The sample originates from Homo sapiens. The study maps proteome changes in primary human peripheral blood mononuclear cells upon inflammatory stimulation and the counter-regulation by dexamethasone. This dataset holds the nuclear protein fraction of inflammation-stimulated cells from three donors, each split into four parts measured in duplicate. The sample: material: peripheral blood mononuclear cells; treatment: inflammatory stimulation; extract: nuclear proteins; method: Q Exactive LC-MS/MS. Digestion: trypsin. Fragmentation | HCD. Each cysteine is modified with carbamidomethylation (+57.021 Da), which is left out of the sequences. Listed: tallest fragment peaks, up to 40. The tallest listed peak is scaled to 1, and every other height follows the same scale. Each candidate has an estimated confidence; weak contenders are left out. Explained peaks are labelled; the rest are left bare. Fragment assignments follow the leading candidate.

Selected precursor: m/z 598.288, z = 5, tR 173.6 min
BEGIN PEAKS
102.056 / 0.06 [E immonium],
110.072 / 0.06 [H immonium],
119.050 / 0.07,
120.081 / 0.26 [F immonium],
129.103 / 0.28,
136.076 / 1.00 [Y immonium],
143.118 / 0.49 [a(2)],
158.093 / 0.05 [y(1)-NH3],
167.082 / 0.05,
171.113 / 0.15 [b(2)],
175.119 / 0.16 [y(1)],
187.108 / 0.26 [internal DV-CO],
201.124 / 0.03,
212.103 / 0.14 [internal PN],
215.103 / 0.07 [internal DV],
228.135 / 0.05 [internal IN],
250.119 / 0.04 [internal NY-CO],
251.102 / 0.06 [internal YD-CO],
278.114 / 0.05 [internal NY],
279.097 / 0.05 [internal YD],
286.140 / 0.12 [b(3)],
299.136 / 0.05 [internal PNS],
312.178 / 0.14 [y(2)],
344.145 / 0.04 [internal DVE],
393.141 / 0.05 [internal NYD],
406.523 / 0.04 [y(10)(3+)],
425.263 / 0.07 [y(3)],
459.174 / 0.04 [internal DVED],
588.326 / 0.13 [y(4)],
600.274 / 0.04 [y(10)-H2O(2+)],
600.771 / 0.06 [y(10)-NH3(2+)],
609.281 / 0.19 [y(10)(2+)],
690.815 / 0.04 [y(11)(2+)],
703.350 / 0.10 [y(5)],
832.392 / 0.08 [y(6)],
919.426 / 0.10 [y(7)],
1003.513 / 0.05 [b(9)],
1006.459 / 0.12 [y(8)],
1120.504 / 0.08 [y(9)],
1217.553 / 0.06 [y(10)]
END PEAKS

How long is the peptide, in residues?
Residue count: 25.

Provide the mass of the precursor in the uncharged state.
By the relation M = (m/z − 1.00728) × 5, M is 2986.404 Da.

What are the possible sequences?
GLDVEDVKFVINYDYPNSSEDYIHR 0.99

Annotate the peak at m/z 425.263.
m/z: 425.263 | Ion: y(3) | Description: the last 3 residues (IHR), charge 1+

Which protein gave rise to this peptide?
Probable ATP-dependent RNA helicase DDX5 (DDX5, P17844), residues 404 to 428.